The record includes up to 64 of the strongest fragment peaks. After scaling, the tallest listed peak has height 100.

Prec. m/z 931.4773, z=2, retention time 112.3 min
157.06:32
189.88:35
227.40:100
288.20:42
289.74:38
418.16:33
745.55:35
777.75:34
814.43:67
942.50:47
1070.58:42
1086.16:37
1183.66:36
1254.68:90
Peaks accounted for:
ion	m/z
y(2) +LR	288.20
y(7)	814.43
y(8) +Q	942.50
y(9) +Q	1070.58
y(10) +L	1183.66
y(11) +A	1254.68
Best candidate: SFEMIALQQPVSQDLR
Match probability: 0.90
Molecular formula: C81H132N22O26S
Calculated monoisotopic mass: 1860.9404 Da
Matched intensity: 48%
Protein: Phosphate-specific transport system accessory protein PhoU (SPD_1227, A0A0H2ZMB2)
Protein positions: 64-79
Protein's organism: Streptococcus pneumoniae
Order taken from the database: S1-I5, P10-D14, L15-R16

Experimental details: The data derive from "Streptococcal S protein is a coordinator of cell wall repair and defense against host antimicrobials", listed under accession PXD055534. The specimen is from Streptococcus pneumoniae D39. Sample details: strain: D39; material: cell lysate; medium: C+Y medium; time: exponential phase (OD600 0.2); extract: GFP-Trap pull-down. The digestion used trypsin. What were the spectra measured on? Orbitrap Exploris 480.